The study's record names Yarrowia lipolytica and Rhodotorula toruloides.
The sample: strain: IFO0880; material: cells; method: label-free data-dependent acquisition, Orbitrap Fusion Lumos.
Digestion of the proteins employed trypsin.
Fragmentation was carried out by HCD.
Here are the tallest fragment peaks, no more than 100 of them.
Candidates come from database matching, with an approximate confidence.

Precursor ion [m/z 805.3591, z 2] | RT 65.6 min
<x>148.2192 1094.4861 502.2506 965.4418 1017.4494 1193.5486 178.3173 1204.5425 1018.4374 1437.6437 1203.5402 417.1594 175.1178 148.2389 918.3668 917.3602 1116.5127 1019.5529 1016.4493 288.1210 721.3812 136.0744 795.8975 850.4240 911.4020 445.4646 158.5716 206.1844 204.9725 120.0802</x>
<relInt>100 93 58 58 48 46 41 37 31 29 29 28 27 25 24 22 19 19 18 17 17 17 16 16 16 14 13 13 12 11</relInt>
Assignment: TADEVEDEWNFVR (0.99)
Formula: C70H100N18O26; Theoretical neutral mass: 1608.7056 Da; Explained intensity: 37%; Backbone bonds with an ion: 8 of 12; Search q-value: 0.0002; Precursor neutral mass: 1608.704 Da
Fragment annotation: 175.12 is y1, 721.38 is y5, 850.42 is y6, 965.44 is y7, 1094.49 is y8, 1193.55 is y9, 1437.64 is y11, 288.12 is b3, 417.16 is b4, 120.08 is imm(F)